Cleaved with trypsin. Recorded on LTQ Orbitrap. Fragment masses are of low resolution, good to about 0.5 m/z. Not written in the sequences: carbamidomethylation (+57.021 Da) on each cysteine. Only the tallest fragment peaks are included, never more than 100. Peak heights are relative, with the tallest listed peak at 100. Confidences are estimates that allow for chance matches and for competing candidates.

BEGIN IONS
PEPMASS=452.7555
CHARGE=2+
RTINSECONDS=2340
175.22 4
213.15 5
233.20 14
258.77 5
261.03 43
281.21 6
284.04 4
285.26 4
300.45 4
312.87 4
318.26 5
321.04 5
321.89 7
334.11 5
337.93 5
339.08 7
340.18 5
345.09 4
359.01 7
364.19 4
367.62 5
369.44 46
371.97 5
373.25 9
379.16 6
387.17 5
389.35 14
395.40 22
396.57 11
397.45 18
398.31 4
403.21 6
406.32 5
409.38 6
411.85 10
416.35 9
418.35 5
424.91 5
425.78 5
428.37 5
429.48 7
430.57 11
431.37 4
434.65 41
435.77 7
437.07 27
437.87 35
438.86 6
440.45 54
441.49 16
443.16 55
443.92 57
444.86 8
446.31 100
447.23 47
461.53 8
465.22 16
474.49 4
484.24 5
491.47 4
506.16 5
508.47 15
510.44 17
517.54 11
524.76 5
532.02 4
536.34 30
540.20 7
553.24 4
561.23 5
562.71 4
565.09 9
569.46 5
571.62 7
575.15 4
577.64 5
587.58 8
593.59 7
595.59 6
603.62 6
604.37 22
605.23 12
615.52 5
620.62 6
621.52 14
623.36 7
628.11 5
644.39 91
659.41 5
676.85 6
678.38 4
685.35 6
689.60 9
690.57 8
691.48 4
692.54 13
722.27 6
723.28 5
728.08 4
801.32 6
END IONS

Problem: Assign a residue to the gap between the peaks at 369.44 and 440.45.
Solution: Observed difference: 71.01. Matching residue: alanine (A). Residue mass: 71.04.

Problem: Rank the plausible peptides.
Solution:
- FLGFAPPR	98%

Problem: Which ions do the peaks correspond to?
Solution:
| m/z | ion |
|---|---|
| 644.39 | y6 |
| 443.92 | parent-18(2+) |
| 440.45 | y4 |
| 369.44 | y3 |
| 261.03 | b2 |
| 536.34 | b5 |
| 465.22 | b4 |
| 441.49 | y4 iso1 |
| 233.20 | a2 |
| 318.26 | b3 |
| 175.22 | y1 |